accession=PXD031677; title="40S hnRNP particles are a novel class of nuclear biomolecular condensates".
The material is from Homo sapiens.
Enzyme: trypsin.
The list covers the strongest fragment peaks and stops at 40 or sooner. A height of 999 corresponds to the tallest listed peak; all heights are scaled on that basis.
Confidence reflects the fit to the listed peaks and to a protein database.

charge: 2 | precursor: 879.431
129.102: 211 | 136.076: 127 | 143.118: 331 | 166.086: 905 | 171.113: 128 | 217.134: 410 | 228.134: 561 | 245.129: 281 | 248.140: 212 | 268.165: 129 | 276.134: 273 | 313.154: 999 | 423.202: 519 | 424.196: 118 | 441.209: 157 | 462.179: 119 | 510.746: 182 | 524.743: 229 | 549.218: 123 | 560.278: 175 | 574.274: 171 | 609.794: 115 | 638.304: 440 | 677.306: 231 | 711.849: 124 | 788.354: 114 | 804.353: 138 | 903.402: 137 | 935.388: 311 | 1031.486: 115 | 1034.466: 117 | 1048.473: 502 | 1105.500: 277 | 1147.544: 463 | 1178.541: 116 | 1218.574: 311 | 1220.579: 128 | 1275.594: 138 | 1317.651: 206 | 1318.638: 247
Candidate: GLPFGC(+57.02)SKEEIVQFF
Estimated confidence: 0.99
Formula: C82H120N18O23S | Theoretical neutral mass: 1756.8494 Da | Intensity explained: 42% | Bond coverage: 7 of 14 | Cleavage: one end was not made by the enzyme | Order not fixed by the main ion series: G1-L2, F4-E10
Assigned peaks:
a2: 143.118
y1: 166.086
b2: 171.113
b3: 268.165
y2: 313.154
y3-H2O: 423.202
y3: 441.209
int(PFGC(+57.02)): 462.179
b11++: 609.794
int(PFGC(+57.02)SK): 677.306
b10: 1105.500
b11: 1218.574
b12: 1317.651